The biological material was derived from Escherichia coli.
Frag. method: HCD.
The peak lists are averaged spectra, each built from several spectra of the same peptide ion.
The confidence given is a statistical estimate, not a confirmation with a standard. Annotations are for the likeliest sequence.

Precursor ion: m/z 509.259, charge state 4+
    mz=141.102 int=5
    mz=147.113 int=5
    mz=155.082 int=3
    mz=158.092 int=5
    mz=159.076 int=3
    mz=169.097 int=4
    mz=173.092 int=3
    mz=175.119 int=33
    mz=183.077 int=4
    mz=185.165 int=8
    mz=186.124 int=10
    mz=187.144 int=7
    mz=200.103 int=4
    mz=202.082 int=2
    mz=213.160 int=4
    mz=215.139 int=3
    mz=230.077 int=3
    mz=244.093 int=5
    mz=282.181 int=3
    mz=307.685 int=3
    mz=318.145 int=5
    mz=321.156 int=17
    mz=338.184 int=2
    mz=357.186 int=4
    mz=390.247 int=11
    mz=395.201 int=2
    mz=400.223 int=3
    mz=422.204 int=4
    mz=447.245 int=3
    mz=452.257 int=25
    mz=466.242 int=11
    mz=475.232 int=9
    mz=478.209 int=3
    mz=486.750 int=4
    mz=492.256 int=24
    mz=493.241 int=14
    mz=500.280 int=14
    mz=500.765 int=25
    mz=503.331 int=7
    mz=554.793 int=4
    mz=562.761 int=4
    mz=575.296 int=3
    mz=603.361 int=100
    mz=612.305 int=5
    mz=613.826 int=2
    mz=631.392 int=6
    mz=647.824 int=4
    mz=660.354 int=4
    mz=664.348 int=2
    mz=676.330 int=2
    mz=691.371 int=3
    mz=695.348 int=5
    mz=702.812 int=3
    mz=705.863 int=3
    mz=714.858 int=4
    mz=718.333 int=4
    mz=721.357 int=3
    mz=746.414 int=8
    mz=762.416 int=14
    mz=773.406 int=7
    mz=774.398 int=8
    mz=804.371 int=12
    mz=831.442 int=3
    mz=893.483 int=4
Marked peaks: 158.092 y1-17 | 175.119 y1 | 183.077 b2-17 | 200.103 b2 | 307.685 y5-17^2+ | 390.247 y3 | 395.201 internal-KEH | 447.245 y7^2+ | 503.331 y4 | 554.793 y10^2+ | 562.761 b11-17^2+ | 612.305 y16^3+ | 631.392 y5 | 746.414 y6 | 893.483 y7
Proposed peptides:
- AQKEHFANGGTFDQISKR - confident
PTMs: none | Chemical formula: C88H136N28O28 | Backbone bonds with an ion: 8 of 17 | Protein's organism: Escherichia coli | Stretches of unproven order: A1-Q2, K3-N8, G9-T11, S16-K17